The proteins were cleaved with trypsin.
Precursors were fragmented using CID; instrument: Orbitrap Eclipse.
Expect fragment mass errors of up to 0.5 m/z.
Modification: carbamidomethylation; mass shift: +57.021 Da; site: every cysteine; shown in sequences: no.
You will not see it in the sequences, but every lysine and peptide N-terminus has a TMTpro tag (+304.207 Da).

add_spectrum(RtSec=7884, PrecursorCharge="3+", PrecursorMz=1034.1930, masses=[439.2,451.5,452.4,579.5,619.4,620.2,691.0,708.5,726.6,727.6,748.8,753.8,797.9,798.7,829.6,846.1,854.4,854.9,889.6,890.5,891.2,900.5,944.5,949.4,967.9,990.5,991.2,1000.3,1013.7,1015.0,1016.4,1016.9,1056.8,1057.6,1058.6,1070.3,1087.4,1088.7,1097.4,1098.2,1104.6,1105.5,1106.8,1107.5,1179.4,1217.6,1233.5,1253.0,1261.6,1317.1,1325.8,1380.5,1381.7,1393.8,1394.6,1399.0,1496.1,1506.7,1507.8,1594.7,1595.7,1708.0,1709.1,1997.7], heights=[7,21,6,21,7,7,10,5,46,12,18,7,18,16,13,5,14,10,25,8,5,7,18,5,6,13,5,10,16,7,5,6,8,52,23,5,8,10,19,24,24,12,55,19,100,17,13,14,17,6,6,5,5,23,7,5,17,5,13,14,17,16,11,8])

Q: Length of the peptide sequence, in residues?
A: 20 amino acid residues.

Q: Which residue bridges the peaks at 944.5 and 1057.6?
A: The match is leucine or isoleucine (L/I): gap 113.1, residue mass 113.1.

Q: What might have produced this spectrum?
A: LSNPLDICYDVLCENTYFQK [0.99]

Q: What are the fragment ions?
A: {"451.5": "y1", "452.4": "y1 M+1", "579.5": "y2", "619.4": "b3", "691.0": "b9++", "708.5": "y3-H2O", "726.6": "y3", "727.6": "y3 M+1", "748.8": "b10++", "753.8": "y9++", "797.9": "b11++", "829.6": "b5", "854.4": "b12++", "889.6": "y4", "890.5": "y4 M+1", "944.5": "b6", "990.5": "y5 or b14-H2O++", "1013.7": "y13-H2O++", "1057.6": "b7", "1058.6": "b7 M+1", "1070.3": "y14-H2O++", "1104.6": "y6", "1105.5": "y6 M+1", "1106.8": "b16++", "1179.4": "b17-H2O++", "1217.6": "b8", "1233.5": "y7", "1253.0": "b18-H2O++", "1261.6": "b18++", "1325.8": "b19++", "1393.8": "y8", "1394.6": "y8 M+1", "1506.7": "y9", "1594.7": "b11", "1595.7": "b11 M+1", "1708.0": "b12", "1709.1": "b12 M+1"}

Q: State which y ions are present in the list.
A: y1, y2, y3, y4, y6, y7, y8 and y9.

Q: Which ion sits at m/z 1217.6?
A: m/z 1217.6: b8, the first 8 residues (LSNPLDIC), charge 1+.

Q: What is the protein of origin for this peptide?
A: WD repeat-containing protein 11 (Wdr11, Q8K1X1), residues 958 to 977.

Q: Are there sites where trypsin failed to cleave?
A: None were missed.